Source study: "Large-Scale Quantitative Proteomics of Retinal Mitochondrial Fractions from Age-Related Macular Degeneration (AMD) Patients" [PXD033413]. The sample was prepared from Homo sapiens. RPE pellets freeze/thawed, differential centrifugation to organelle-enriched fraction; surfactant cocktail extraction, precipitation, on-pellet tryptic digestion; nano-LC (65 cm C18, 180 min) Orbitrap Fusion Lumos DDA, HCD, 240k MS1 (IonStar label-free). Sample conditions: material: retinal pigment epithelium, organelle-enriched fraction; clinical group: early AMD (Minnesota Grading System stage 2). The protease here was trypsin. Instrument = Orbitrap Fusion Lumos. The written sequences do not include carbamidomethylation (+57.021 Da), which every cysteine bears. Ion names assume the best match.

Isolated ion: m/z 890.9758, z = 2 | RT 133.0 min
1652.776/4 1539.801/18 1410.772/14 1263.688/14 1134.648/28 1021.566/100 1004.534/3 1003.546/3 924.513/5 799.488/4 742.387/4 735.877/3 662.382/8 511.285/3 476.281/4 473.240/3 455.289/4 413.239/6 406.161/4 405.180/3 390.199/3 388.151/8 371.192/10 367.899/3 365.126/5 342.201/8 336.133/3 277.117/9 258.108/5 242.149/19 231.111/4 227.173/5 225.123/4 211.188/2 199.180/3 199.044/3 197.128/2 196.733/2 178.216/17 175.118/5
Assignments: 175.118 = y1; 225.123 = b2-17; 242.149 = b2; 258.108 = int(QE); 277.117 = int(EF); 371.192 = b3; 388.151 = int(EFE-18); 390.199 = int(FEL); 406.161 = int(EFE); 476.281 = y4; 511.285 = y9(2+); 662.382 = y6; 924.513 = y8; 1003.546 = y9-18; 1004.534 = y9-17; 1021.566 = y9; 1134.648 = y10; 1263.688 = y11; 1539.801 = y13
Peptide: LQEFELPYVSVTSLR
Confidence in the match: near certain
Close rivals: none
Monoisotopic mass: 1779.9407 Da
Error: -2.1 ppm
Matched intensity: 72%
Backbone bonds with an ion: 9 of 14
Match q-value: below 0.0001
Protein match: Sorting nexin-17 (SNX17, Q15036)
Protein positions: 179-193
Species: Homo sapiens
Order not shown by the fragments: L1-Q2, Y8-V9, S10-V11, T12-L14